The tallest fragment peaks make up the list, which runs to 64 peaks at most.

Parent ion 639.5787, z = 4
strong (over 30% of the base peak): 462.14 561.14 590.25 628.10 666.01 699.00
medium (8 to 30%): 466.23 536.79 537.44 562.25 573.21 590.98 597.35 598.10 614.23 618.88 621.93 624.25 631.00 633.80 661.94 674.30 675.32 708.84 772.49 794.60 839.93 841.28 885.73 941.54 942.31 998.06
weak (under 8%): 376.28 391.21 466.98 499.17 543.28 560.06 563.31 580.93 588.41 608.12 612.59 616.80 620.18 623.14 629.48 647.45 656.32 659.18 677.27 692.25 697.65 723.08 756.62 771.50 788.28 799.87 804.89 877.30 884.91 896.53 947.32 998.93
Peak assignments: y3 +TDR = 391.21, y4 +A = 462.14, y5 +V = 561.14, y6 +L = 674.30, y13²⁺ = 772.49, y14²⁺ +H = 841.28, y17³⁺ +AC(+57.02)A = 661.94, b3 +(+229.16)-LTE = 573.21, b10²⁺ = 699.00, b12²⁺ +PD = 804.89, b13²⁺ +C(+57.02) = 884.91, b13³⁺ = 590.25, b14²⁺ +L = 941.54, b14³⁺ = 628.10, b15²⁺ +L = 998.06, b15³⁺ = 666.01, b19³⁺ = 794.60, y5-H2O = 543.28, y6-H2O = 656.32, y5 iso1 = 562.25, y6 iso1 = 675.32
Proposed peptides:
1) (+229.16)-LTEAC(+57.02)AHLRDPDC(+57.02)LLVATDR, probability 99%
Modified residues: a TMT 6/10/11-plex tag on the N-terminus, carbamidomethylation on C5 and carbamidomethylation on C13 | Chemical formula: C104[13C]4H180N31[15N]O35S2 | Intensity explained: 56% | Backbone bonds with an ion: 11 of 19 | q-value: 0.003 | Source protein: Chronophin (Pdxp, P60487) | Protein positions: 155-174 | Protein's organism: Mus musculus | Neutral mass: 2554.286 Da | Order not fixed by the main ion series: L1-E3, A4-A6, L8-D10, P11-D12, T18-D19

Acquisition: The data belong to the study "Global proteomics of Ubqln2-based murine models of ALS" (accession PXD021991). The study's record names Homo sapiens and Mus musculus. Digest: trypsin. Fragment ions were generated by CID. MS2 resolution: low (0.5 m/z tolerance).